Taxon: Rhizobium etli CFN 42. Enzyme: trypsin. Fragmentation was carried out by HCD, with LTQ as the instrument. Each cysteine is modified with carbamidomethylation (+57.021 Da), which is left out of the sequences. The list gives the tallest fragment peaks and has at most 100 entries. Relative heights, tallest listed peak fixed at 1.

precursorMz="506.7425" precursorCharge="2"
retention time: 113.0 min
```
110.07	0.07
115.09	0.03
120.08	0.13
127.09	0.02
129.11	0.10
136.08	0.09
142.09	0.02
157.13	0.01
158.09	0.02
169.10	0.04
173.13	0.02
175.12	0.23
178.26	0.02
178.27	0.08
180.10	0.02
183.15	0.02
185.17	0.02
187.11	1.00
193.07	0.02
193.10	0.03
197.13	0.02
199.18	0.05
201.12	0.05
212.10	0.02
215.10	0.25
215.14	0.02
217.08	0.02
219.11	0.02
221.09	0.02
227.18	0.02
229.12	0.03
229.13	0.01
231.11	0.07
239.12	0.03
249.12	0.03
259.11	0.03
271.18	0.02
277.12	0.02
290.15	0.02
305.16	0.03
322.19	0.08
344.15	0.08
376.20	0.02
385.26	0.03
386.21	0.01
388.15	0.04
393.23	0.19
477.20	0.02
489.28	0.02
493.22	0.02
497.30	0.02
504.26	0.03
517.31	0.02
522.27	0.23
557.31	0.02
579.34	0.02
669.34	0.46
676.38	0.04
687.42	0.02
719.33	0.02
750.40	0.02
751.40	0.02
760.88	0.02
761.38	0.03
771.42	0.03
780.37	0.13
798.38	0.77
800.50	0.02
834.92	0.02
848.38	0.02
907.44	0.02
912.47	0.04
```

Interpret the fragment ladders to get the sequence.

Since the precursor at m/z 506.7425 has charge 2+, its neutral mass is 1011.470 Da.

Start at 19.018 (water plus a proton) and follow the y series from the C-terminus:
y1 175.12: +156.10 = R
y2 322.19: +147.07 = F
y3 393.23: +71.04 = A
y4 522.27: +129.04 = E
y5 669.34: +147.07 = F
y6 798.38: +129.04 = E
Last y -> MH+ (whole peptide): 214.10 = a mass that would fit D + V

b ions: N-terminus first, starting mass one proton (1.007):
b2 215.10: +214.09 = a mass that would fit D + V
b3 344.15: +129.05 = E

Sequence with mass gaps: [214.09 Da]EFEAFR.

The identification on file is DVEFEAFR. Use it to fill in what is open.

DV weighs 214.095, for the gap of 214.09.
Whole peptide: calculated 1011.466 Da, measured 1011.470.

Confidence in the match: 99%
Explained peaks:
120.08	imm. F
158.09	y1-NH3+
175.12	y1+
187.11	a2+
201.12	int. VE-CO
215.10	b2+
219.11	int. AF
229.12	int. VE
249.12	int. EF-CO
259.11	int. EF-H2O
277.12	int. EF
305.16	y2-NH3+
322.19	y2+
344.15	b3+
376.20	y3-NH3+
393.23	y3+
477.20	int. EFEA
504.26	y4-H2O+
522.27	y4+
669.34	y5+
780.37	y6-H2O+
798.38	y6+